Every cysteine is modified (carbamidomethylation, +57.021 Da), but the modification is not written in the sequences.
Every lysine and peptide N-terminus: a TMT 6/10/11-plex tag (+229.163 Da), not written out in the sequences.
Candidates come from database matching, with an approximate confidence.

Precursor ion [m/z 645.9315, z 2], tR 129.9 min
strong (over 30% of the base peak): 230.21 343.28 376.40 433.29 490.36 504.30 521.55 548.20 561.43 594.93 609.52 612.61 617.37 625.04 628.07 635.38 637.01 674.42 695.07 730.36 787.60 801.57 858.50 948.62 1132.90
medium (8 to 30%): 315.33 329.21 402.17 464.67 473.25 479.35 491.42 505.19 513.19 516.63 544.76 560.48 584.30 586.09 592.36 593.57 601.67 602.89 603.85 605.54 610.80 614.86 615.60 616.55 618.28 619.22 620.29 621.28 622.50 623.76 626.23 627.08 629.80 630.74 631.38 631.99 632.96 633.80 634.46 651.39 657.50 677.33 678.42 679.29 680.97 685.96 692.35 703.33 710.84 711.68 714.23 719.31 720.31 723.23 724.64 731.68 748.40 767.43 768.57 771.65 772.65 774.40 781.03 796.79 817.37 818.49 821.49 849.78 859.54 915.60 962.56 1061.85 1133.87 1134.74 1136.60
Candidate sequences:
  IFALLAGK	99%
Calculated monoisotopic mass: 1289.8477 Da; Error: +0.6 ppm; Matched intensity: 35%; From protein: Nuclear pore complex protein Nup98-Nup96 (NUP98, P52948); Position in protein: 1398-1405; Taxon: Homo sapiens; Measured neutral mass: 1289.848 Da
Ion assignments:
376.40 y1
433.29 y2
504.30 y3
617.37 y4
730.36 y5
801.57 y6
948.62 y7
343.28 b1
490.36 b2
561.43 b3
674.42 b4
787.60 b5
858.50 b6
915.60 b7
315.33 a1
637.01 precursor-H2O^2
505.19 y3 M+1
618.28 y4 M+1
859.54 b6 M+1

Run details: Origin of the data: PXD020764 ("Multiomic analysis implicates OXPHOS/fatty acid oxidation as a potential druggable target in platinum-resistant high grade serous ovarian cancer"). Organism(s): Homo sapiens. Cell lysates digested, acetyl-lysine peptides enriched with an antibody, TMT-10plex labelled with a pooled bridge channel, analysed by LC-MS/MS on an Orbitrap Fusion. Sample conditions: material: cells; health: high grade serous ovarian cancer; extract: acetyl-lysine peptide enrichment (acetylome); multiplexed conditions: cell line pairs (platinum-sensitive and resistant), carboplatin 8 h, 24 h or vehicle, plus bridge channel. Protein cleavage by trypsin. Measured on Orbitrap Fusion (CID). Fragments were measured at unit resolution, so match them within 0.5 m/z.